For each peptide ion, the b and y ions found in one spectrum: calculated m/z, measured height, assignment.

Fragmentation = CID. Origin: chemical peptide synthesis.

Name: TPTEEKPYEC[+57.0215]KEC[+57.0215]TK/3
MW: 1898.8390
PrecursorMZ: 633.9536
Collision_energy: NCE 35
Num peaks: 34
199.108 70 b2+
248.160 10 y2+
300.155 20 b3+
343.671 10 b6++
392.198 20 b7++
408.191 60 y3+
413.183 230 y6++
429.198 40 b4+
473.729 20 b8++
477.705 20 y7++
537.234 90 y4+
538.251 60 b9++
558.241 80 b5+
559.236 40 y8++
607.763 180 y9++
618.266 60 b10++
665.329 50 y5+
671.810 240 y10++
682.314 40 b11++
686.336 40 b6+
736.331 320 y11++
746.835 50 b12++
783.388 20 b7+
800.853 370 y12++
825.359 80 y6+
826.850 60 b13++
851.377 999 y13++
877.374 90 b14++
899.903 130 y14++
946.452 10 b8+
954.402 30 y7+
1075.494 60 b9+
1214.518 60 y9+
1235.525 20 b10+

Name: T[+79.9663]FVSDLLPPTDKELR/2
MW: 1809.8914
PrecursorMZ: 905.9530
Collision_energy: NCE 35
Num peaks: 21
288.203 50 y2+
417.246 20 y3+
428.158 20 b3+
478.264 30 y8++
545.341 80 y4+
591.348 40 y10++
648.862 40 y11++
660.367 20 y5+
692.378 90 y12++
697.834 10 b12++
741.912 50 y13++
743.301 20 b6+
761.415 10 y6+
815.446 190 y14++
856.385 150 b7+
858.468 180 y7+
955.521 999 y8+
1068.605 90 y9+
1181.689 60 y10+
1296.716 10 y11+
1383.748 40 y12+

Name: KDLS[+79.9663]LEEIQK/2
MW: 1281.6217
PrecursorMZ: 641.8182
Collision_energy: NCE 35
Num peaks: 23
244.129 400 b2+
275.171 360 y2+
323.674 10 y5++
357.213 280 b3+
380.216 20 y6++
388.255 959 y3+
448.194 120 b7++
463.715 60 y7++
504.736 30 b8++
517.298 999 y4+
520.257 130 y8++
524.212 130 b4+
568.765 80 b9++
577.771 80 y9++
646.341 140 y5+
759.425 779 y6+
766.338 420 b6+
895.381 539 b7+
926.423 450 y7+
1008.465 519 b8+
1039.507 689 y8+
1136.523 559 b9+
1154.534 739 y9+

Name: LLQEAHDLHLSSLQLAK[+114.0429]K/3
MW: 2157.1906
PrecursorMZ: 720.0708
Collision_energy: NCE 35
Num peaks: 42
227.175 91 b2+
351.219 10 y5++
355.234 61 b3+
389.251 222 y2+
404.203 10 b7++
407.761 61 y6++
451.277 61 y7++
460.288 333 y3+
484.277 71 b4+
529.275 656 b9++
551.335 161 y9++
555.314 131 b5+
573.372 252 y4+
585.817 565 b10++
619.864 212 y10++
629.333 555 b11++
672.849 141 b12++
676.406 494 y11++
692.373 323 b6+
701.430 999 y5+
729.391 141 b13++
733.920 101 y12++
793.420 454 b14++
802.449 303 y13++
807.400 534 b7+
814.515 283 y6+
837.968 343 y14++
849.962 393 b15++
885.481 393 b16++
901.547 434 y7+
902.489 525 y15++
920.484 182 b8+
966.518 373 y16++
988.579 514 y8+
1006.550 626 b17++
1023.061 161 y17++
1057.542 50 b9+
1101.663 232 y9+
1170.627 61 b10+
1238.722 30 y10+
1257.659 10 b11+
1457.775 10 b13+

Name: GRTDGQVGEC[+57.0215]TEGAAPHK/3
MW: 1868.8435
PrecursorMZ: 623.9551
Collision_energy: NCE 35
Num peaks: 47
214.130 24 b2+
215.606 24 b4++
244.117 36 b5++
262.153 24 y5++
284.172 83 y2+
290.664 83 y6++
308.146 36 b6++
355.185 59 y7++
357.680 59 b7++
381.224 535 y3+
386.191 71 b8++
405.709 95 y8++
430.204 202 b4+
450.712 155 b9++
452.262 357 y4+
485.724 333 y9++
487.226 119 b5+
523.299 178 y5+
530.727 155 b10++
550.245 131 y10++
578.756 476 y11++
580.320 999 y6+
581.251 571 b11++
615.284 951 b6+
628.290 24 y12++
645.773 95 b12++
674.283 71 b13++
692.320 59 y13++
709.363 690 y7+
714.353 523 b7+
720.830 48 y14++
745.320 404 b15++
771.374 214 b8+
778.344 24 y15++
793.847 48 b16++
810.410 583 y8+
828.868 71 y16++
862.376 749 b17++
900.417 440 b9+
970.441 357 y9+
1060.448 107 b10+
1099.484 95 y10+
1156.505 166 y11+
1161.495 48 b11+
1255.574 12 y12+
1290.538 12 b12+
1489.634 24 b15+

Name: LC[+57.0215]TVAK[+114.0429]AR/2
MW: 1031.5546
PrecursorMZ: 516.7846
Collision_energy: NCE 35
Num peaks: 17
175.119 110 y1+
246.156 170 y2+
274.122 270 b2+
280.169 10 y4++
329.703 10 y5++
375.170 100 b3+
394.210 10 b6++
460.243 759 y7++
474.238 90 b4+
488.294 609 y3+
545.275 20 b5+
559.331 589 y4+
658.399 240 y5+
759.447 999 y6+
787.413 120 b6+
858.450 100 b7+
919.478 10 y7+

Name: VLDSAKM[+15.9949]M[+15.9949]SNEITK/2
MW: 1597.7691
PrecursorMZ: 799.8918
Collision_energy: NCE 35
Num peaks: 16
486.256 250 b5+
490.287 125 y4+
498.230 999 b9++
604.330 500 y5+
614.351 250 b6+
636.302 999 y11++
691.362 250 y6+
693.816 749 y12++
726.839 250 b13++
750.358 250 y13++
761.386 250 b7+
838.398 125 y7+
985.433 500 y8+
1113.528 375 y9+
1238.539 125 b11+
1351.623 250 b12+

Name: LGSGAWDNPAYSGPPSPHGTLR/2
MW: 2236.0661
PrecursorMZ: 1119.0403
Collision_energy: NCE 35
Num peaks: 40
386.203 17 b5+
446.272 86 y4+
553.291 86 y11++
572.283 17 b6+
583.331 86 y5+
634.823 17 y12++
670.341 34 y13++
680.384 482 y6+
687.310 258 b7+
718.868 17 y14++
767.416 86 y7+
775.889 69 y15++
801.353 138 b8+
833.403 69 y16++
864.469 121 y8+
896.408 69 b18++
898.405 69 b9+
924.919 69 b19++
926.442 172 y17++
961.521 964 y9+
969.442 293 b10+
975.442 86 b20++
990.472 155 y19++
1018.543 999 y10+
1033.988 431 y20++
1062.498 138 y21++
1105.575 879 y11+
1132.506 103 b11+
1219.538 121 b12+
1268.638 258 y12+
1276.559 258 b13+
1339.675 121 y13+
1436.728 844 y14+
1470.665 34 b15+
1550.771 861 y15+
1557.697 121 b16+
1654.750 52 b17+
1665.798 276 y16+
1791.808 172 b18+
1949.878 34 b20+

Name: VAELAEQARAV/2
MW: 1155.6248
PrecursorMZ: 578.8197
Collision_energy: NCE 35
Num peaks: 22
171.113 20 b2+
189.123 70 y2+
300.155 90 b3+
345.224 230 y3+
413.239 120 b4+
416.262 200 y4+
429.246 10 y8++
484.277 579 b5+
493.767 110 y9++
520.280 999 b10++
529.285 50 y10++
544.320 150 y5+
613.319 90 b6+
673.363 290 y6+
741.378 140 b7+
744.400 280 y7+
812.415 160 b8+
857.484 120 y8+
968.516 370 b9+
986.527 50 y9+
1039.553 80 b10+
1057.564 10 y10+

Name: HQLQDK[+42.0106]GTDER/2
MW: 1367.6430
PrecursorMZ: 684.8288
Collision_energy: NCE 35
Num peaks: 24
266.125 210 b2+
304.162 739 y2+
379.209 30 b3+
396.704 20 b6++
419.188 70 y3+
425.214 20 b7++
495.728 40 y8++
507.267 90 b4+
520.236 50 y4+
533.252 30 b9++
552.270 40 y9++
577.258 280 y5+
616.299 170 y10++
622.294 699 b5+
747.363 829 y6+
792.400 160 b6+
849.421 20 b7+
862.390 330 y7+
950.469 50 b8+
990.449 320 y8+
1065.496 999 b9+
1103.533 909 y9+
1194.539 80 b10+
1231.591 120 y10+

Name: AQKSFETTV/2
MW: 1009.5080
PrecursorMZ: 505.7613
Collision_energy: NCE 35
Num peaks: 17
200.103 348 b2+
219.134 261 y2+
320.182 228 y3+
328.198 185 b3+
346.174 22 b6++
396.698 33 b7++
415.230 119 b4+
447.222 999 b8++
449.224 163 y4+
470.243 119 y8++
562.298 195 b5+
596.293 98 y5+
683.325 250 y6+
691.341 500 b6+
792.389 402 b7+
811.420 836 y7+
893.436 239 b8+

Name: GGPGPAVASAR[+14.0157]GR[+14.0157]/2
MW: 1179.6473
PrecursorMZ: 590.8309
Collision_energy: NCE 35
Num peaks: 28
189.135 70 y1+
212.103 40 b3+
246.156 100 y2+
269.124 160 b4+
323.193 170 y6++
366.177 50 b5+
372.727 40 y7++
408.246 20 y8++
416.273 30 y3+
437.214 150 b6+
456.772 350 y9++
485.283 70 y10++
487.310 70 y4+
496.767 320 b12++
533.809 999 y11++
536.283 240 b7+
562.320 559 y12++
574.342 170 y5+
607.320 70 b8+
645.379 290 y6+
694.352 30 b9+
744.448 110 y7+
765.389 40 b10+
815.485 30 y8+
912.537 100 y9+
935.506 130 b11+
969.559 80 y10+
992.527 130 b12+